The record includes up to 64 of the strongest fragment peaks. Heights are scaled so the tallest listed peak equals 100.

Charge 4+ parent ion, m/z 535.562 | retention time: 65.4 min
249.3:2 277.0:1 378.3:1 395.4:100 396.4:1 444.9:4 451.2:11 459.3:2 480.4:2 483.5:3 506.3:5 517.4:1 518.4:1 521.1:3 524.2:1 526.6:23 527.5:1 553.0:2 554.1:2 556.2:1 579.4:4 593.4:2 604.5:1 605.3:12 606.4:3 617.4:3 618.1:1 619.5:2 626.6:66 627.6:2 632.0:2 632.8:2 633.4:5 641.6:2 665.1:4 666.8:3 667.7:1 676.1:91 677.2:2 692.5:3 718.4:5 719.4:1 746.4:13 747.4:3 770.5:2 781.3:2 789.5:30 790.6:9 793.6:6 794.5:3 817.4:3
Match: HDAPIVLKETFVPIVYAVK
P(correct): 0.99
Modified residues: none
Calculated mass: 2138.2140 Da
Explained intensity: 74%
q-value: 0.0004
Order not fixed by the main ion series: H1-L7, K8-T10, V15-K19
Peak labels:
mz,ion
579.4,y(5)
692.5,y(6)
789.5,y(7)
395.4,y(7)^2
746.4,b(7)
553.0,b(10)^2
626.6,b(11)^2
676.1,b(12)^2
451.2,b(12)^3
617.4,b(11)-18^2
506.3,a(5)
747.4,b(7)+i
790.6,y(7)+i

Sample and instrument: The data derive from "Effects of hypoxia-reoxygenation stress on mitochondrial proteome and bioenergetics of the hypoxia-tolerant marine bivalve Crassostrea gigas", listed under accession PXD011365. Derived from Magallana gigas. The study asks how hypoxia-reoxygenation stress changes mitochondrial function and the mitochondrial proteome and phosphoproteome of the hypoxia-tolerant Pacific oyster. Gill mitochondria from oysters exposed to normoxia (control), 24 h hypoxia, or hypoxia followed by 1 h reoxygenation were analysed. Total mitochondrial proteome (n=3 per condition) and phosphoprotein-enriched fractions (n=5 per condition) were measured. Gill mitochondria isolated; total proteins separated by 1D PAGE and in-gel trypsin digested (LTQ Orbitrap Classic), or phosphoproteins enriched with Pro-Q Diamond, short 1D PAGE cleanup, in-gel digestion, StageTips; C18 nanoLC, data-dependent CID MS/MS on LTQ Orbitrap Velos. Sample details: material: gill mitochondria. Protease for the digest: trypsin. Fragmentation technique: CID. Expect fragment mass errors of up to 0.5 m/z.